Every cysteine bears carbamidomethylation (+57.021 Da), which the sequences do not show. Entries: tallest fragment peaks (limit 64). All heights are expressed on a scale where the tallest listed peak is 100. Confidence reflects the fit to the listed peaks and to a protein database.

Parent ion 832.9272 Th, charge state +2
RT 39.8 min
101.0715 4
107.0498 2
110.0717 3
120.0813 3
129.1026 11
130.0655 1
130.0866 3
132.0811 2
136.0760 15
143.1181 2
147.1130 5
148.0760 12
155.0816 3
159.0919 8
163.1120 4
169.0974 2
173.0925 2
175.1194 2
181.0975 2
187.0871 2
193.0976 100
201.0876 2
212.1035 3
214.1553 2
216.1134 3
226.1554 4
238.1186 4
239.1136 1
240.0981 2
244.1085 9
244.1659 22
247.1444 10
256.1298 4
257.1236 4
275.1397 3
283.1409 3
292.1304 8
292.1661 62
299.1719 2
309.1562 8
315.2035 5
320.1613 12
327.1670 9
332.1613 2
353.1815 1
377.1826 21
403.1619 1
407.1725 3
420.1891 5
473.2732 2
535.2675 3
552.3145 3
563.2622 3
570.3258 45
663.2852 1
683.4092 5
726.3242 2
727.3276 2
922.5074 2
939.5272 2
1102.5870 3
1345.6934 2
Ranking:
1) GYVGWYQQIPGTAPK 0.99
Modified residues: none
Elemental formula: C79H113N19O21
Calculated mass: 1663.8358 Da
Mass error: +2.4 ppm
Share of listed intensity explained: 84%
Bond coverage: 10 of 14
Protein's organism: Equus caballus
Neutral mass: 1663.840 Da
Order not shown by the fragments: G1-V3, G11-T12
Peak annotations: 147.1130 -> y1 +K, 244.1659 -> y2 +P, 315.2035 -> y3 +A, 473.2732 -> y5 +GT, 570.3258 -> y6 +P, 683.4092 -> y7 +I, 939.5272 -> y9 +QQ, 1102.5870 -> y10 +Y, 1345.6934 -> y12 +GW, 320.1613 -> b3 +GYV, 377.1826 -> b4 +G, 563.2622 -> b5 +W, 726.3242 -> b6 +Y, 129.1026 -> y1-H2O, 130.0866 -> y1-NH3, 226.1554 -> y2-H2O, 552.3145 -> y6-H2O, 922.5074 -> y9-NH3, 193.0976 -> a2, 292.1661 -> a3, 535.2675 -> a5, 155.0816 -> int(PG), 169.0974 -> int(AP), 173.0925 -> int(TA), 216.1134 -> int(GW-CO), 238.1186 -> int(PGT-H2O), 244.1085 -> int(GW), 256.1298 -> int(PGT), 257.1236 -> int(QQ), 292.1304 -> int(YQ), 327.1670 -> int(PGTA), 407.1725 -> int(GWY), 420.1891 -> int(YQQ), 101.0715 -> imm. Q, 136.0760 -> imm. Y, 159.0919 -> imm. W

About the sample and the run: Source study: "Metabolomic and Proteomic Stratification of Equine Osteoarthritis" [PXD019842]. Organism: Equus caballus. The sample: material: synovial fluid; extract: native (no depletion). The protein sample was treated with trypsin for digestion. Instrument = Q Exactive.